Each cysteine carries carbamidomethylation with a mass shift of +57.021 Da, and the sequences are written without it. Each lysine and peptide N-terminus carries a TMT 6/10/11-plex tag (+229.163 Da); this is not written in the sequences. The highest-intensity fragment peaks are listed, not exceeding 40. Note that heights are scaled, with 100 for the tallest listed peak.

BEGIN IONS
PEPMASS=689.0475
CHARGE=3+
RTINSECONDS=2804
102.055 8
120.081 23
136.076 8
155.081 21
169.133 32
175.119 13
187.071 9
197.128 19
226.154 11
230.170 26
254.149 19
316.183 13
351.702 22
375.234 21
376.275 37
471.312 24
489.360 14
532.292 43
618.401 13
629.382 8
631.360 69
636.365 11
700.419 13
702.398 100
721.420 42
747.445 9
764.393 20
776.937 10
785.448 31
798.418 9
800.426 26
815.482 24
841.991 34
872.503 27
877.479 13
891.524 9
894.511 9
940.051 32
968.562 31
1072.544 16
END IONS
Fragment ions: y1 +K (376.28) | y2 +I (489.36) | y3 +E (618.40) | y4 +E (747.45) | y5 +F (894.51) | b4 (629.38) | b5 +A (700.42) | b9 (1072.54) | y5-NH3 (877.48) | immonium E (102.06) | immonium F (120.08) | intact tag (230.17)
Matches:
- LSQAAGEADVFEEIK (confidence 98%)
Calculated monoisotopic mass: 2064.1145 Da
Precursor mass error: +3.0 ppm
Share of listed intensity explained: 21%
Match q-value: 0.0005
Neutral mass: 2064.121 Da
Order taken from the database: L1-A4, G6-D9
Apparently also in the isolation window: SSGAVAIGPVLQGLNKPVNDLSR (4+), giving y1 (175.12) | y3 (375.23) | b4 (532.29) | b5 (631.36) | b6 (702.40) | y7 (800.43) | b7 (815.48) | b8 (872.50)

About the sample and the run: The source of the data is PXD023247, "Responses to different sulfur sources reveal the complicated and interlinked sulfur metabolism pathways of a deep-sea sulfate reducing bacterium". The sample was prepared from Oceanidesulfovibrio marinus. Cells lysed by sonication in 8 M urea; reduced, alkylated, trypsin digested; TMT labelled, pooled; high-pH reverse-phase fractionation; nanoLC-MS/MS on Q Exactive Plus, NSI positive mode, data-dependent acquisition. The sample: run type: fraction series; strain: CS1; material: cells. Protease for the digest: trypsin. The measurements used Q Exactive Plus as the mass spectrometer and HCD for fragmentation.